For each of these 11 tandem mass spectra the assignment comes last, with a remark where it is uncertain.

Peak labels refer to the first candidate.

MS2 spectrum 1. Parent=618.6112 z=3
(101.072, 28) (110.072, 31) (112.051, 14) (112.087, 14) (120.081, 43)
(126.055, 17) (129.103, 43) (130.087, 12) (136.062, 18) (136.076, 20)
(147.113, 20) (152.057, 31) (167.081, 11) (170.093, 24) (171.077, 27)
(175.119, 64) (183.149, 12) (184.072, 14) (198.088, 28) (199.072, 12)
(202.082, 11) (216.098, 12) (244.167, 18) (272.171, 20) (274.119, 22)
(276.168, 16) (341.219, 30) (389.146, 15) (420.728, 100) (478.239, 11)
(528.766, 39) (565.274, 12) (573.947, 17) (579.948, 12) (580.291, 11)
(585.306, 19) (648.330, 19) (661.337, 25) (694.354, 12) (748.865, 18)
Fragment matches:
  175.119 y1 +R
  420.728 y6²⁺
  478.239 y7²⁺ +D
  528.766 y8²⁺ +T
  585.306 y9²⁺ +L
  216.098 b2 +QS
  198.088 b2-H2O
  199.072 b2-NH3
  101.072 a1
  112.087 immonium R-NH3
  120.081 immonium F
Suggested sequence: QSS[Phospho]NTSLTDFNTFRR
Match confidence: 40%
Runners-up: QSSNT[Phospho]SLTDFNTFRR (prob. 25%); QSSNTS[Phospho]LTDFNTFRR (prob. 15%)

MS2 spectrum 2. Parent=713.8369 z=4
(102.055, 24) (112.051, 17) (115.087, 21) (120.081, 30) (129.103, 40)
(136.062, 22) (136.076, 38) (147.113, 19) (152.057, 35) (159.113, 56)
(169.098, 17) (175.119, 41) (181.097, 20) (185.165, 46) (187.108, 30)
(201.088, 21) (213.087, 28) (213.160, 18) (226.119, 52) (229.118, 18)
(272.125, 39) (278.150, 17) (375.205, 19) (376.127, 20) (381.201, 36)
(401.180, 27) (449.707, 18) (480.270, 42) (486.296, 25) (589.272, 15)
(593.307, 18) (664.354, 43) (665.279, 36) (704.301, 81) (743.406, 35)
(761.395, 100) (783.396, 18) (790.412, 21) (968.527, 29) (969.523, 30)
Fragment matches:
  147.113 y1 +K
  790.412 y15²⁺
  704.301 b6
  401.180 b7²⁺ +P
  449.707 b8²⁺ +P
  129.103 y1-H2O
  136.076 immonium Y
Suggested sequence: DYRDPGPPPPT[Phospho]PPKTGYGYGSPQSLK
Match confidence: 35%
Runners-up: DYRDPGPPPPTPPKTGY[Phospho]GYGSPQSLK (prob. 10%); DYRDPGPPPPTPPKTGYGY[Phospho]GSPQSLK (prob. 10%)

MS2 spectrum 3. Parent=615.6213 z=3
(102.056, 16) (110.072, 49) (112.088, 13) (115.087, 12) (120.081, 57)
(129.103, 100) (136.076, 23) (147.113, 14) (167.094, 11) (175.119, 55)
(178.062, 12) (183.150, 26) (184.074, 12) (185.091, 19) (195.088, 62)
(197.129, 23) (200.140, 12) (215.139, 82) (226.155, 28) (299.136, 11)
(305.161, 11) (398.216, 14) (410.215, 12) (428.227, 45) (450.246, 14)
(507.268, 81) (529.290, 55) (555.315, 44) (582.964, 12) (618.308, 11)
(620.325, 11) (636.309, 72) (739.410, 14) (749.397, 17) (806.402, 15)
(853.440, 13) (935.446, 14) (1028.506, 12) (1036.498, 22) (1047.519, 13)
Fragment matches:
  175.119 y1 +R
  529.290 b4
  1028.506 b8
  428.227 y4-H3PO4
  305.161 b5-NH3²⁺
  582.964 prec-H3PO4³⁺
  102.056 immonium E
  112.088 immonium R-NH3
  120.081 immonium F
  136.076 immonium Y
Suggested sequence: RFPQPLC[Carbamidomethyl]EYKPSS[Phospho]R
Match confidence: 40%
Runners-up: RFPQPLC[Carbamidomethyl]EYKPS[Phospho]SR (prob. 40%); RFPQPLC[Carbamidomethyl]EY[Phospho]KPSSR (prob. 10%)

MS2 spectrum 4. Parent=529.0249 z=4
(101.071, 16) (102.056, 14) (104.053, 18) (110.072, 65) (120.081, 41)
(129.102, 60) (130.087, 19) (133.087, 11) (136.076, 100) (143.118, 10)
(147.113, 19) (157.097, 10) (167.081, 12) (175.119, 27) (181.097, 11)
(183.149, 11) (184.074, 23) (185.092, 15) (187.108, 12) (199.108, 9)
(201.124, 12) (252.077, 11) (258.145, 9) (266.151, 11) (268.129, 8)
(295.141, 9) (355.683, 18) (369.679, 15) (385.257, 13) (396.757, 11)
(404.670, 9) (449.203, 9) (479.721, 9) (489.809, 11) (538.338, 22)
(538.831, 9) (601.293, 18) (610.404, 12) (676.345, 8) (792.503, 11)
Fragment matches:
  175.119 y1 +R
  385.257 y3 +PL
  610.404 y5 +PK
  185.092 b2 +SP
  449.203 b4 +TY
  792.503 y7-H3PO4
  396.757 y7-H3PO4²⁺
  489.809 y9-H3PO4²⁺
  538.338 y10-H3PO4²⁺
  167.081 b2-H2O
  268.129 b3-H2O
  157.097 a2
  258.145 a3
  101.071 immonium Q
  136.076 immonium Y
Suggested sequence: SPTYVTQYPSVLS[Phospho]PKPLR
Match confidence: 90%

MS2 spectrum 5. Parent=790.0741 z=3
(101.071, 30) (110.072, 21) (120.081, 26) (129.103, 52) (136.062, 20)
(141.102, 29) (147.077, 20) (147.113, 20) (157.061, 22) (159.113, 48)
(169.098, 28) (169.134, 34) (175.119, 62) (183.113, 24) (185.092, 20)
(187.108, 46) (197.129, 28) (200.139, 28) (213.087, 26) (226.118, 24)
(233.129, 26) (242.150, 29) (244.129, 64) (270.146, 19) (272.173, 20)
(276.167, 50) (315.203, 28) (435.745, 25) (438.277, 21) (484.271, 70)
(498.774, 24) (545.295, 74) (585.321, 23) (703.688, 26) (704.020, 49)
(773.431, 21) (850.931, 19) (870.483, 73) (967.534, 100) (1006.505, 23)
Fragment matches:
  175.119 y1 +R
  773.431 y7
  870.483 y8 +P
  435.745 y8²⁺
  967.534 y9 +P
  484.271 y9²⁺
  101.071 a1
  200.139 a2
  226.118 int. ATA-H2O
  244.129 int. ATA
  270.146 int. PAT
Suggested sequence: QVSS[Phospho]PLPVLQASNPPATAQNIR
Match confidence: 40%
Runners-up: QVS[Phospho]SPLPVLQASNPPATAQNIR (prob. 10%); QVSSPLPVLQAS[Phospho]NPPATAQNIR (prob. 5%)

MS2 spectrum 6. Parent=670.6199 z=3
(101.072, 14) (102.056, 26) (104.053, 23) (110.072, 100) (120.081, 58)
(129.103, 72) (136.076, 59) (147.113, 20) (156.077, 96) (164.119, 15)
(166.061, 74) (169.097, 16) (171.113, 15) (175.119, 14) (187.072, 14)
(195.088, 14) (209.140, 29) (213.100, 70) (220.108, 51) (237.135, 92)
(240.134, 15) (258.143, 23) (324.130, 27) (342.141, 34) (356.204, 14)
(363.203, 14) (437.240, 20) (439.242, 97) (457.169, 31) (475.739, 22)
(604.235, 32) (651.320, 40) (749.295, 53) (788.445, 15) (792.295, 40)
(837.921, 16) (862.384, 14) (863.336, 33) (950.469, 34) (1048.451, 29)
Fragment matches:
  156.077 y1 +H
  213.100 y2 +G
  342.141 y3 +E
  457.169 y4 +D
  604.235 y5 +F
  792.295 y7 +GM
  863.336 y8 +A
  356.204 b3 +RQA
  749.295 b6 +T[Phospho]PD
  862.384 b7 +L
  1048.451 b9 +EG
  195.088 y2-H2O
  324.130 y3-H2O
  439.242 b4-H3PO4
  651.320 b6-H3PO4
  950.469 b9-H3PO4
  475.739 b9-H3PO4²⁺
  171.113 int. VA
  187.072 int. EG
  101.072 immonium Q
  102.056 immonium E
  104.053 immonium M
  110.072 immonium H
  120.081 immonium F
Suggested sequence: RQAT[Phospho]PDLEGVAGMFDEGH
Match confidence: 99%
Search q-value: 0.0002

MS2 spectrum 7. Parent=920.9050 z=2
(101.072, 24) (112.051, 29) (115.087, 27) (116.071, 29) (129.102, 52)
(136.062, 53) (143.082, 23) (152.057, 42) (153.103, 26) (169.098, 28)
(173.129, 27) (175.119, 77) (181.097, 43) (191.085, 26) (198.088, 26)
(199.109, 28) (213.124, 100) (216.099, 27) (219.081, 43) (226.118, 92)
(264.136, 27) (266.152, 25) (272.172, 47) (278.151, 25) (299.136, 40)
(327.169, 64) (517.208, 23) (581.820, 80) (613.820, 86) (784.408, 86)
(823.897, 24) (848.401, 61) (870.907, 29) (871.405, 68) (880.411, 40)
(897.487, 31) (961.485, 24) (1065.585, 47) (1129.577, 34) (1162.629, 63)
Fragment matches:
  175.119 y1 +R
  848.401 y9
  961.485 y10 +L
  1129.577 y12 +PA
  613.820 y13²⁺ +P
  219.081 b2 +SM
  784.408 y9-CH4SO
  897.487 y10-CH4SO
  1065.585 y12-CH4SO
  1162.629 y13-CH4SO
  581.820 y13-CH4SO²⁺
  517.208 b5-H3PO4
  191.085 a2
  266.152 int. PPA
Suggested sequence: SMTNT[Phospho]PPALGAGGM[Oxidation]VNAR
Match confidence: 60%
Runners-up: SMT[Phospho]NTPPALGAGGM[Oxidation]VNAR (prob. 15%); S[Phospho]MTNTPPALGAGGM[Oxidation]VNAR (prob. 10%)

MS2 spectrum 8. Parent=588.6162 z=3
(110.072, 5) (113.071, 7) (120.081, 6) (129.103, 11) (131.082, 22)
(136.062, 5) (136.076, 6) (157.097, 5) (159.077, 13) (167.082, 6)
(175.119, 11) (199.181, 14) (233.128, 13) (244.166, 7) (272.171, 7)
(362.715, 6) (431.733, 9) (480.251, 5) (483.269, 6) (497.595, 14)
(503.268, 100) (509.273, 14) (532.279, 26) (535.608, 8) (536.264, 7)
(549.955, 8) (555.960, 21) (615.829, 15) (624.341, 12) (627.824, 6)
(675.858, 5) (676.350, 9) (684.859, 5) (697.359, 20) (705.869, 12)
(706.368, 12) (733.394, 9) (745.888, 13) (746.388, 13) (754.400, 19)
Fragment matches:
  175.119 y1 +R
  272.171 y2 +P
  362.715 y6²⁺
  483.269 y9²⁺ +GPS
  159.077 b2 +AS
  624.341 y12-H3PO4²⁺
  705.869 y13-H3PO4²⁺
  754.400 y14-H3PO4²⁺
  131.082 a2
  555.960 prec-H3PO4³⁺
  136.076 immonium Y
  706.368 y13-H3PO4²⁺ iso1
Suggested sequence: ASPYGS[Phospho]RGPSPAQRPR
Match confidence: 65%
Runners-up: ASPYGSRGPS[Phospho]PAQRPR (prob. 25%)

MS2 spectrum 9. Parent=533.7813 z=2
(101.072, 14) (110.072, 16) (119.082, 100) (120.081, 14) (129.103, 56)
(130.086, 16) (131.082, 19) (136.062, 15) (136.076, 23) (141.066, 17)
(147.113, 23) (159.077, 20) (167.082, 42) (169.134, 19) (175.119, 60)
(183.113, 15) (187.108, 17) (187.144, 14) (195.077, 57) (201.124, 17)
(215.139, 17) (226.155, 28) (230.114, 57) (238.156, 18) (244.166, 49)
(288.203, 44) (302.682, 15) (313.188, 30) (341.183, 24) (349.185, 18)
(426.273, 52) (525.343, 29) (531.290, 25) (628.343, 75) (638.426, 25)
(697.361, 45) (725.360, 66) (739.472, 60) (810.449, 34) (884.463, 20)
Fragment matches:
  147.113 y1 +K
  244.166 y2 +P
  230.114 b2 +TQ
  129.103 y1-H2O
  130.086 y1-NH3
  226.155 y2-H2O
  313.188 y3-H3PO4
  426.273 y4-H3PO4
  525.343 y5-H3PO4
  638.426 y6-H3PO4
  739.472 y7-H3PO4
  101.072 immonium Q
Suggested sequence: TQTLVIS[Phospho]PK
Match confidence: 99%
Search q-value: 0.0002

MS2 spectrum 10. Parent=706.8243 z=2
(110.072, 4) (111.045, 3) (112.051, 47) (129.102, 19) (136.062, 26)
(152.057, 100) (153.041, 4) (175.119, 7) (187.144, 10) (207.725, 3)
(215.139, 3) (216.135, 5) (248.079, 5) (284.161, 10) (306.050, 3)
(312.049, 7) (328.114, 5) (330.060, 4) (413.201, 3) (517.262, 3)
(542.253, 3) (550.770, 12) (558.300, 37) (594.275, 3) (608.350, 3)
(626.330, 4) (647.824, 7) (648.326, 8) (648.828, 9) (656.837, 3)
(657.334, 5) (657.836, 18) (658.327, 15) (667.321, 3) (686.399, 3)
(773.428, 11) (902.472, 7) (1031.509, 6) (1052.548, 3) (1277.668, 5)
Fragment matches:
  175.119 y1 +R
  558.300 y5
  686.399 y6 +K
  773.428 y7 +S
  902.472 y8 +E
  1031.509 y9 +E
  215.139 b2 +TL
  550.770 y10-H3PO4²⁺
  284.161 b3-H3PO4
  413.201 b4-H3PO4
  187.144 a2
  657.836 prec-H3PO4²⁺
Suggested sequence: TLS[Phospho]EESKPQTGR
Match confidence: 98%
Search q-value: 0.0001

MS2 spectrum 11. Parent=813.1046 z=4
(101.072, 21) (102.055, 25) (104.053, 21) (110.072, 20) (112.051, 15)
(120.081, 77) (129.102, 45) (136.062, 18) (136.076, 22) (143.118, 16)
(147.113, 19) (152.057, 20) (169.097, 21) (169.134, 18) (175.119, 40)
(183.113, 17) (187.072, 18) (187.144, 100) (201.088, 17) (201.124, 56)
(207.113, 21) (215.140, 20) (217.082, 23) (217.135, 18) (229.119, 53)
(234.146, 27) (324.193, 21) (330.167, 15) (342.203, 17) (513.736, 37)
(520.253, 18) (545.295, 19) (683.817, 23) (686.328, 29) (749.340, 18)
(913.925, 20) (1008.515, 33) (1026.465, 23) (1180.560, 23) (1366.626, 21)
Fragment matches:
  175.119 y1 +R
  1008.515 y9
  1180.560 y11 +GD
  1366.626 y13 +GE
  683.817 y13²⁺
  749.340 y14²⁺ +M
  913.925 y17²⁺ +SEL
  520.253 b4
  686.328 b6-H3PO4
  1026.465 b10-H3PO4
  513.736 b10-H3PO4²⁺
  207.113 a2
  330.167 int. SEL
  102.055 immonium E
  104.053 immonium M
  120.081 immonium F
  136.076 immonium Y
Suggested sequence: SFREPS[Phospho]PGGEVAESELMGEGDGGGLEEYKR
Match confidence: 90%
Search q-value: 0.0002

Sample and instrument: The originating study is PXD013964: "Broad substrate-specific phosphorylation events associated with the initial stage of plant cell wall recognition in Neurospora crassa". The sample derives from Neurospora crassa. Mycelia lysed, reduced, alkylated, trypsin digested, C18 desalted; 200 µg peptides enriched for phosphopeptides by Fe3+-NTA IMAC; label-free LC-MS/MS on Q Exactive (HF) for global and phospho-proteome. The enzyme used for digestion was trypsin.